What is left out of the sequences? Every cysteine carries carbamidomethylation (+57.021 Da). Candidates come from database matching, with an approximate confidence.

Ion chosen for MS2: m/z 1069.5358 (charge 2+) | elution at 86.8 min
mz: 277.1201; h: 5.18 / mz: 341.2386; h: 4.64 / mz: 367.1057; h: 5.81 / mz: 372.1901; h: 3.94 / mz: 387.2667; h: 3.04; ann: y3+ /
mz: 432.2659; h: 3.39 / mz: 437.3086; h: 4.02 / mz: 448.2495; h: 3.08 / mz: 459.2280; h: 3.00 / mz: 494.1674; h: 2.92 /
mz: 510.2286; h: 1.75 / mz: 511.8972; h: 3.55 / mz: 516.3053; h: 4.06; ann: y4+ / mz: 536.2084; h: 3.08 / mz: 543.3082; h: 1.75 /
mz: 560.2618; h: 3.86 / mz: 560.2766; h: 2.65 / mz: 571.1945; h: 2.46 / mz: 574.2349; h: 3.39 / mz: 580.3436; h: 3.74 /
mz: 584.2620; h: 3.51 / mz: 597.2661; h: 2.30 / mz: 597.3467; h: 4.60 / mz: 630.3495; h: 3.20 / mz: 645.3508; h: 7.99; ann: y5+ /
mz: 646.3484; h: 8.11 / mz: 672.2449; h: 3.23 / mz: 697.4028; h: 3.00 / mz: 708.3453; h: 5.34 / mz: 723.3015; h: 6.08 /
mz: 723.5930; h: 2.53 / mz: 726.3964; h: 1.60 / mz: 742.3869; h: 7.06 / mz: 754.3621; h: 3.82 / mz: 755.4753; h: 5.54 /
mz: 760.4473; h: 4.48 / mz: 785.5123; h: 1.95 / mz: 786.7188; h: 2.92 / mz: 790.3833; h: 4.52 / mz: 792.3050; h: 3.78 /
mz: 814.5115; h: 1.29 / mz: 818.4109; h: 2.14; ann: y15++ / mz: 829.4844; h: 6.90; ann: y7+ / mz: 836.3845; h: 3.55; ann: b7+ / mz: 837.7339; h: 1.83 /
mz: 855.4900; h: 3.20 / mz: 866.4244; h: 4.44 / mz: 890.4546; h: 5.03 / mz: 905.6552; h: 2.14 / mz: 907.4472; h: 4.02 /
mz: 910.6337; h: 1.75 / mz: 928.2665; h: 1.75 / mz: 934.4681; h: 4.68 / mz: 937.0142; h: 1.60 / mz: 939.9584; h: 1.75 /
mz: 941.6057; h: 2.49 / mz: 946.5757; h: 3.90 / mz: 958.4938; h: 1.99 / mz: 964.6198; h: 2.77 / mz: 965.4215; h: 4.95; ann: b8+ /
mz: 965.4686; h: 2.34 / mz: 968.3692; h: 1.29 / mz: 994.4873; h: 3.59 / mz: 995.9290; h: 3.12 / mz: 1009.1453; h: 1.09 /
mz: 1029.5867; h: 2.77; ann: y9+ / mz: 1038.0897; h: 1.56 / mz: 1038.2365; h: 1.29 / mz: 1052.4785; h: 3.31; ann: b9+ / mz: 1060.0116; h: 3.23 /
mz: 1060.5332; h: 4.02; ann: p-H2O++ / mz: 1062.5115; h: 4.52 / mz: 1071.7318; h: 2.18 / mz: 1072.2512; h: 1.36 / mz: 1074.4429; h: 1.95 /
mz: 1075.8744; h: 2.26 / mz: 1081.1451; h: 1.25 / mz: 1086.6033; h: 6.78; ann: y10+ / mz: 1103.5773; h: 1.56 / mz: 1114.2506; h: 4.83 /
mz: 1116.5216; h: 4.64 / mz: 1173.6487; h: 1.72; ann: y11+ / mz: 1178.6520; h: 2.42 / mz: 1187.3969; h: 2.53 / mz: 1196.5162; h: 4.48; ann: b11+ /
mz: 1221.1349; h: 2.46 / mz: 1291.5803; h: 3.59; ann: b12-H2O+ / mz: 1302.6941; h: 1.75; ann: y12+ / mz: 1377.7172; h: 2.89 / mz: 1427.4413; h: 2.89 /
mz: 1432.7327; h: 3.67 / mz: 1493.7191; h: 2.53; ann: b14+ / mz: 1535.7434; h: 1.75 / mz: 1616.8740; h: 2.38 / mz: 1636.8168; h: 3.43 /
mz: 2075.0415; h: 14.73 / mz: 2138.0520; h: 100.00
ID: FLIEGM(ox)EESGSLALEELVR [probable, 90%]
Modified residues: oxidation on M6
Elemental formula: C93H152N22O33S
Theoretical neutral mass: 2137.0613 Da
Precursor error: -2.0 ppm
Cleavages seen: 10 of 18
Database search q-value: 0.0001
Protein: Carnosine dipeptidase 1 (CNDP1, F1MWP9)
Position in protein: 193-211
Measured neutral mass: 2137.057 Da
Order not fixed by the main ion series: F1-E4, G5-E7, A13-L14, L17-R19

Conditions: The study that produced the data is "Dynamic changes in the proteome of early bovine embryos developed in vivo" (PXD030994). The sample was prepared from Bos taurus. Experimental condition: strain: Holstein (donor dams); material: pooled embryos; setting: developed in vivo; time: blastocyst. Peptides were generated by digestion with trypsin. MS/MS acquired on timsTOF Pro.